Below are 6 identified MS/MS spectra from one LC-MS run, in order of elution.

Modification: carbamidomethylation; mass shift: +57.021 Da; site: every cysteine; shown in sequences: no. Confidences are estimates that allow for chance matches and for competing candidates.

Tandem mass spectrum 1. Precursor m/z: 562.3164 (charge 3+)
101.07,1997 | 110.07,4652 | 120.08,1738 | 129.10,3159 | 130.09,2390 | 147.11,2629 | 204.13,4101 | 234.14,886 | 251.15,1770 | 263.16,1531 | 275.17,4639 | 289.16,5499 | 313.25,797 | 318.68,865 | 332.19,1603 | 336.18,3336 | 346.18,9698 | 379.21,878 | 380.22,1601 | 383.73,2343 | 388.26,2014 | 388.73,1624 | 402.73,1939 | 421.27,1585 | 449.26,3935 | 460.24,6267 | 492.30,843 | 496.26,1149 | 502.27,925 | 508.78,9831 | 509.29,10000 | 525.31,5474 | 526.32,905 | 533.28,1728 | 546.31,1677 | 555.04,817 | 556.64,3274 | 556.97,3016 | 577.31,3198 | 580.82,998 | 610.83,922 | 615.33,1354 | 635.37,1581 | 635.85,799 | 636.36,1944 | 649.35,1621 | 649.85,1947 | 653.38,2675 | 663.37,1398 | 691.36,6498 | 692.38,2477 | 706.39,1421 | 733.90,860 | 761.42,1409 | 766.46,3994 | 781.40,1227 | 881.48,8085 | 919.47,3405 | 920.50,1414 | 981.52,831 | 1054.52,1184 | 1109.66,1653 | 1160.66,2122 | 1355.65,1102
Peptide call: (+42.01)-RHIQNIDIQHLAGK
Probability correct: 90%
Also possible: -
Assigned peaks:
101.07,1997 [Imm-Q] | 110.07,4652 [Imm-H] | 120.08,1738 [?] | 129.10,3159 [y1-H2O+] | 130.09,2390 [y1-NH3+] | 147.11,2629 [y1+] | 204.13,4101 [y2+] | 234.14,886 [?] | 251.15,1770 [internal HI] | 263.16,1531 [y5++] | 275.17,4639 [y3+] | 289.16,5499 [b4++] | 313.25,797 [?] | 318.68,865 [y6-NH3++] | 332.19,1603 [?] | 336.18,3336 [b2+] | 346.18,9698 [b5++] | 379.21,878 [internal HIQ] | 380.22,1601 [?] | 383.73,2343 [y7++] | 388.26,2014 [y4+] | 388.73,1624 [?] | 402.73,1939 [b6++] | 421.27,1585 [a3+] | 449.26,3935 [b3+] | 460.24,6267 [b7++] | 492.30,843 [?] | 496.26,1149 [?] | 502.27,925 [?] | 508.78,9831 [?] | 509.29,10000 [?] | 525.31,5474 [y5+] | 526.32,905 [?] | 533.28,1728 [?] | 546.31,1677 [?] | 555.04,817 [?] | 556.64,3274 [precursor-NH3+++] | 556.97,3016 [?] | 577.31,3198 [b4+] | 580.82,998 [?] | 610.83,922 [?] | 615.33,1354 [?] | 635.37,1581 [?] | 635.85,799 [?] | 636.36,1944 [?] | 649.35,1621 [b10++] | 649.85,1947 [b10++ isotope] | 653.38,2675 [y6+] | 663.37,1398 [a5+] | 691.36,6498 [b5+] | 692.38,2477 [?] | 706.39,1421 [?] | 733.90,860 [?] | 761.42,1409 [?] | 766.46,3994 [y7+] | 781.40,1227 [?] | 881.48,8085 [y8+] | 919.47,3405 [b7+] | 920.50,1414 [?] | 981.52,831 [?] | 1054.52,1184 [?] | 1109.66,1653 [?] | 1160.66,2122 [?] | 1355.65,1102 [?]

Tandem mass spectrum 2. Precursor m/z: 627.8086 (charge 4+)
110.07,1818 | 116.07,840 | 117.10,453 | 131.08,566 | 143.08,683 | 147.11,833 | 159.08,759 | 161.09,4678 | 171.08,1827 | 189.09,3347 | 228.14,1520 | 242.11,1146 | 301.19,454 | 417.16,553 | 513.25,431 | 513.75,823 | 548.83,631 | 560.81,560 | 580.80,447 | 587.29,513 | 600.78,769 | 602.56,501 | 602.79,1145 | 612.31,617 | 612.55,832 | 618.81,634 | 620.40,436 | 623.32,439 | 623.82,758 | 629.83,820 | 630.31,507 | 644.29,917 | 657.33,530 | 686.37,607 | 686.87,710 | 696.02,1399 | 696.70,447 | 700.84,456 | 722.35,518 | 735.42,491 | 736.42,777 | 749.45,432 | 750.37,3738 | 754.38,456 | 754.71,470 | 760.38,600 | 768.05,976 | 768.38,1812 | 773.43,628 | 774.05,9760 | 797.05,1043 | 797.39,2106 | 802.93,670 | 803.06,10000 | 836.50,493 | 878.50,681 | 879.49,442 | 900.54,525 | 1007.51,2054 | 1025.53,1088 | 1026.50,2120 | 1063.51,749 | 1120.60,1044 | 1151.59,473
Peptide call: TSAYSRNDELNHLEEEGRFLK
Probability correct: 90%
Also possible: -
Assigned peaks:
110.07,1818 [Imm-H] | 116.07,840 [?] | 117.10,453 [?] | 131.08,566 [internal SA-CO] | 143.08,683 [?] | 147.11,833 [y1+] | 159.08,759 [internal SA] | 161.09,4678 [a2+] | 171.08,1827 [b2-H2O+] | 189.09,3347 [b2+] | 228.14,1520 [internal LN] | 242.11,1146 [b3-H2O+] | 301.19,454 [?] | 417.16,553 [?] | 513.25,431 [?] | 513.75,823 [?] | 548.83,631 [?] | 560.81,560 [?] | 580.80,447 [?] | 587.29,513 [?] | 600.78,769 [?] | 602.56,501 [?] | 602.79,1145 [?] | 612.31,617 [?] | 612.55,832 [?] | 618.81,634 [?] | 620.40,436 [?] | 623.32,439 [?] | 623.82,758 [?] | 629.83,820 [?] | 630.31,507 [?] | 644.29,917 [?] | 657.33,530 [?] | 686.37,607 [?] | 686.87,710 [?] | 696.02,1399 [y17+++] | 696.70,447 [?] | 700.84,456 [?] | 722.35,518 [?] | 735.42,491 [?] | 736.42,777 [?] | 749.45,432 [?] | 750.37,3738 [y18+++] | 754.38,456 [?] | 754.71,470 [?] | 760.38,600 [?] | 768.05,976 [?] | 768.38,1812 [?] | 773.43,628 [?] | 774.05,9760 [y19+++] | 797.05,1043 [?] | 797.39,2106 [?] | 802.93,670 [?] | 803.06,10000 [y20+++] | 836.50,493 [?] | 878.50,681 [?] | 879.49,442 [?] | 900.54,525 [?] | 1007.51,2054 [y8+] | 1025.53,1088 [?] | 1026.50,2120 [?] | 1063.51,749 [?] | 1120.60,1044 [y9+] | 1151.59,473 [?]

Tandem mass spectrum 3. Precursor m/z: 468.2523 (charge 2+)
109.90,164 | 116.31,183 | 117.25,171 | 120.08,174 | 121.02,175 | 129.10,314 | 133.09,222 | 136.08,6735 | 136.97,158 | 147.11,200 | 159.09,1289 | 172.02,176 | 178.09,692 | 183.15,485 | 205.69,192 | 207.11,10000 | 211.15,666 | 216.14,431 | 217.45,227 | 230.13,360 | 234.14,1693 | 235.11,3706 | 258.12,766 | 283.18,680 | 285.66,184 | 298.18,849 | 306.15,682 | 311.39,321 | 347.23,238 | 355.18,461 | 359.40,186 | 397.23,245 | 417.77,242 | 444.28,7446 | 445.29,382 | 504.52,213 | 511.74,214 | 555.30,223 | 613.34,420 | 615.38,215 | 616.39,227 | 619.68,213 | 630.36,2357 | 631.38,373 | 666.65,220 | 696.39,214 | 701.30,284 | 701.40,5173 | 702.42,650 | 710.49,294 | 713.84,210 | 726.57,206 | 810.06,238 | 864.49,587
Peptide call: AYAWPLSK
Probability correct: 99%
Also possible: -
Assigned peaks:
109.90,164 [?] | 116.31,183 [?] | 117.25,171 [?] | 120.08,174 [?] | 121.02,175 [?] | 129.10,314 [y1-H2O+] | 133.09,222 [?] | 136.08,6735 [Imm-Y] | 136.97,158 [?] | 147.11,200 [y1+] | 159.09,1289 [Imm-W] | 172.02,176 [?] | 178.09,692 [?] | 183.15,485 [internal PL-CO] | 205.69,192 [?] | 207.11,10000 [a2+] | 211.15,666 [internal PL] | 216.14,431 [y2-H2O+] | 217.45,227 [?] | 230.13,360 [internal AW-CO] | 234.14,1693 [y2+] | 235.11,3706 [b2+] | 258.12,766 [internal AW] | 283.18,680 [?] | 285.66,184 [?] | 298.18,849 [internal PLS] | 306.15,682 [b3+] | 311.39,321 [?] | 347.23,238 [y3+] | 355.18,461 [?] | 359.40,186 [?] | 397.23,245 [?] | 417.77,242 [?] | 444.28,7446 [y4+] | 445.29,382 [?] | 504.52,213 [?] | 511.74,214 [?] | 555.30,223 [?] | 613.34,420 [?] | 615.38,215 [?] | 616.39,227 [?] | 619.68,213 [?] | 630.36,2357 [y5+] | 631.38,373 [?] | 666.65,220 [?] | 696.39,214 [?] | 701.30,284 [?] | 701.40,5173 [y6+] | 702.42,650 [?] | 710.49,294 [?] | 713.84,210 [?] | 726.57,206 [?] | 810.06,238 [?] | 864.49,587 [?]

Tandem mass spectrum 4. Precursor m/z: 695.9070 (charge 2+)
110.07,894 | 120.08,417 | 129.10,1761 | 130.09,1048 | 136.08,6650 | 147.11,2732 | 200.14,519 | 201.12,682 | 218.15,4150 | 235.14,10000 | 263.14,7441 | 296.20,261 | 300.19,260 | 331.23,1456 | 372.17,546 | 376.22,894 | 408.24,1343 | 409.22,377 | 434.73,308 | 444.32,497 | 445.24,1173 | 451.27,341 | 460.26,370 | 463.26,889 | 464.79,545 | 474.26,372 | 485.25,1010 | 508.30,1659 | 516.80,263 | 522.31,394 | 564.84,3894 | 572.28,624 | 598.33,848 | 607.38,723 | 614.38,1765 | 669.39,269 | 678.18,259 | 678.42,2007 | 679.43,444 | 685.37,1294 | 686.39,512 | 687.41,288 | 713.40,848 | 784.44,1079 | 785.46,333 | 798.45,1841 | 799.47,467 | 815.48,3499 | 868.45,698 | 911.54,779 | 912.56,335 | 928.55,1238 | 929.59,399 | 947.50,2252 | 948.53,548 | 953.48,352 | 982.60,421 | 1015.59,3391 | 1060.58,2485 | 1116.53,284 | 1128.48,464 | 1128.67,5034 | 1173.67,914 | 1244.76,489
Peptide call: YVLSLHAYIIAK
Probability correct: 99%
Also possible: -
Assigned peaks:
110.07,894 [Imm-H] | 120.08,417 [?] | 129.10,1761 [y1-H2O+] | 130.09,1048 [y1-NH3+] | 136.08,6650 [Imm-Y] | 147.11,2732 [y1+] | 200.14,519 [y2-H2O+] | 201.12,682 [y2-NH3+] | 218.15,4150 [y2+] | 235.14,10000 [a2+] | 263.14,7441 [b2+] | 296.20,261 [?] | 300.19,260 [?] | 331.23,1456 [y3+] | 372.17,546 [internal HAY] | 376.22,894 [b3+] | 408.24,1343 [y7++] | 409.22,377 [?] | 434.73,308 [?] | 444.32,497 [y4+] | 445.24,1173 [b4-H2O+] | 451.27,341 [?] | 460.26,370 [?] | 463.26,889 [b4+] | 464.79,545 [?] | 474.26,372 [b8++] | 485.25,1010 [internal LHAY] | 508.30,1659 [y9++] | 516.80,263 [?] | 522.31,394 [?] | 564.84,3894 [y10++] | 572.28,624 [?] | 598.33,848 [?] | 607.38,723 [y5+] | 614.38,1765 [y11++] | 669.39,269 [?] | 678.18,259 [?] | 678.42,2007 [y6+] | 679.43,444 [?] | 685.37,1294 [?] | 686.39,512 [?] | 687.41,288 [?] | 713.40,848 [b6+] | 784.44,1079 [b7+] | 785.46,333 [?] | 798.45,1841 [y7-NH3+] | 799.47,467 [?] | 815.48,3499 [y7+] | 868.45,698 [?] | 911.54,779 [y8-NH3+] | 912.56,335 [?] | 928.55,1238 [y8+] | 929.59,399 [?] | 947.50,2252 [b8+] | 948.53,548 [?] | 953.48,352 [?] | 982.60,421 [?] | 1015.59,3391 [y9+] | 1060.58,2485 [b9+] | 1116.53,284 [?] | 1128.48,464 [?] | 1128.67,5034 [y10+] | 1173.67,914 [b10+] | 1244.76,489 [?]

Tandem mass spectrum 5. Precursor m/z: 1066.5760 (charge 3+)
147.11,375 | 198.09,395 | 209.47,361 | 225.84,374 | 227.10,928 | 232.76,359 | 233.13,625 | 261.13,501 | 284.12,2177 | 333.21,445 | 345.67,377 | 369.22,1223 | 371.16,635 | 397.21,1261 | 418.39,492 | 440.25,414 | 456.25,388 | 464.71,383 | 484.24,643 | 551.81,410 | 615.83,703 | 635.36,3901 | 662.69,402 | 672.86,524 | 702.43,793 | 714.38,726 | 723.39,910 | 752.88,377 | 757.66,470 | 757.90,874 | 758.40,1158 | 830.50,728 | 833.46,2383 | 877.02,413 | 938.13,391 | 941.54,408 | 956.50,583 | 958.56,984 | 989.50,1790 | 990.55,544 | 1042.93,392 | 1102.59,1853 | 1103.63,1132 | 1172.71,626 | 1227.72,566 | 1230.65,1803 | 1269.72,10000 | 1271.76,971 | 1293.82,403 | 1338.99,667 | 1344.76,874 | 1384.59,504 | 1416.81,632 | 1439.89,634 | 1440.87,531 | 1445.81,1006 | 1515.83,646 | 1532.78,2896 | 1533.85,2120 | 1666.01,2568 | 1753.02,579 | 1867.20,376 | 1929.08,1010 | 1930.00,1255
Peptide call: M(+15.99)IVTRGESVLQNTSPEGIPTIQQQLQSVK
Probability correct: 90%
Also possible: -
Assigned peaks:
147.11,375 [y1+] | 198.09,395 [?] | 209.47,361 [?] | 225.84,374 [?] | 227.10,928 [internal PE] | 232.76,359 [?] | 233.13,625 [a2+] | 261.13,501 [b2+] | 284.12,2177 [internal PEG] | 333.21,445 [y3+] | 345.67,377 [?] | 369.22,1223 [internal GIPT] | 371.16,635 [?] | 397.21,1261 [internal PEGI] | 418.39,492 [?] | 440.25,414 [internal PTIQ] | 456.25,388 [?] | 464.71,383 [?] | 484.24,643 [?] | 551.81,410 [b10++] | 615.83,703 [b11++] | 635.36,3901 [y11++] | 662.69,402 [?] | 672.86,524 [b12++] | 702.43,793 [y6+] | 714.38,726 [b13-H2O++] | 723.39,910 [b13++] | 752.88,377 [?] | 757.66,470 [?] | 757.90,874 [b14-H2O++] | 758.40,1158 [b14-H2O++ isotope] | 830.50,728 [?] | 833.46,2383 [y15++] | 877.02,413 [?] | 938.13,391 [?] | 941.54,408 [?] | 956.50,583 [?] | 958.56,984 [?] | 989.50,1790 [b9+] | 990.55,544 [?] | 1042.93,392 [?] | 1102.59,1853 [b10+] | 1103.63,1132 [?] | 1172.71,626 [?] | 1227.72,566 [?] | 1230.65,1803 [b11+] | 1269.72,10000 [y11+] | 1271.76,971 [?] | 1293.82,403 [?] | 1338.99,667 [?] | 1344.76,874 [?] | 1384.59,504 [?] | 1416.81,632 [?] | 1439.89,634 [?] | 1440.87,531 [?] | 1445.81,1006 [?] | 1515.83,646 [?] | 1532.78,2896 [b14+] | 1533.85,2120 [?] | 1666.01,2568 [?] | 1753.02,579 [?] | 1867.20,376 [?] | 1929.08,1010 [?] | 1930.00,1255 [?]

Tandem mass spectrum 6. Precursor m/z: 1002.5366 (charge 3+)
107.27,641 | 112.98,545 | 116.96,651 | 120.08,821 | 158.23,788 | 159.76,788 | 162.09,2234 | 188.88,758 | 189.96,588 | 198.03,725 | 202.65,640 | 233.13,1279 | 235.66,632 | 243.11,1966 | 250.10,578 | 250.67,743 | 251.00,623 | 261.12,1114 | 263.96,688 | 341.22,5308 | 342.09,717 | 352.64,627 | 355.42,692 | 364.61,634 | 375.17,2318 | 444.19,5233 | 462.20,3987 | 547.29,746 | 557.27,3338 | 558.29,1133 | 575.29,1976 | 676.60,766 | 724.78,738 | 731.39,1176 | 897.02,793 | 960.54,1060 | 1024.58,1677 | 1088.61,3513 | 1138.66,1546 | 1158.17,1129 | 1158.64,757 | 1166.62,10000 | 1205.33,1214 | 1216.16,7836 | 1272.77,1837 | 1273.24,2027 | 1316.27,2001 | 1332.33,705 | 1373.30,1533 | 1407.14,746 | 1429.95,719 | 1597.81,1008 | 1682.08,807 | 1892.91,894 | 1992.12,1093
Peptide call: (+42.01)-FANSLVGVQQQLQAFNTYRTVEKPPK
Probability correct: 90%
Also possible: -
Assigned peaks:
107.27,641 [?] | 112.98,545 [?] | 116.96,651 [?] | 120.08,821 [Imm-F] | 158.23,788 [?] | 159.76,788 [?] | 162.09,2234 [a1+] | 188.88,758 [?] | 189.96,588 [?] | 198.03,725 [?] | 202.65,640 [?] | 233.13,1279 [a2+] | 235.66,632 [?] | 243.11,1966 [b2-H2O+] | 250.10,578 [?] | 250.67,743 [?] | 251.00,623 [?] | 261.12,1114 [b2+] | 263.96,688 [?] | 341.22,5308 [y3+] | 342.09,717 [?] | 352.64,627 [?] | 355.42,692 [?] | 364.61,634 [?] | 375.17,2318 [b3+] | 444.19,5233 [b4-H2O+] | 462.20,3987 [b4+] | 547.29,746 [a5+] | 557.27,3338 [b5-H2O+] | 558.29,1133 [?] | 575.29,1976 [b5+] | 676.60,766 [?] | 724.78,738 [?] | 731.39,1176 [?] | 897.02,793 [?] | 960.54,1060 [?] | 1024.58,1677 [?] | 1088.61,3513 [?] | 1138.66,1546 [?] | 1158.17,1129 [?] | 1158.64,757 [?] | 1166.62,10000 [y20++] | 1205.33,1214 [?] | 1216.16,7836 [y21++] | 1272.77,1837 [?] | 1273.24,2027 [?] | 1316.27,2001 [?] | 1332.33,705 [?] | 1373.30,1533 [?] | 1407.14,746 [?] | 1429.95,719 [?] | 1597.81,1008 [?] | 1682.08,807 [?] | 1892.91,894 [?] | 1992.12,1093 [?]

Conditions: Sampled organism(s): Homo sapiens. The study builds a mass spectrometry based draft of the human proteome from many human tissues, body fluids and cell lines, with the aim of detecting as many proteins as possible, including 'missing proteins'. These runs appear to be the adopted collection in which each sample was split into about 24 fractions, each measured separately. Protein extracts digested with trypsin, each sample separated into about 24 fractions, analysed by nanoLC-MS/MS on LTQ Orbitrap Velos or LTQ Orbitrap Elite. Proteins were digested with trypsin. Ion dissociation was performed by HCD.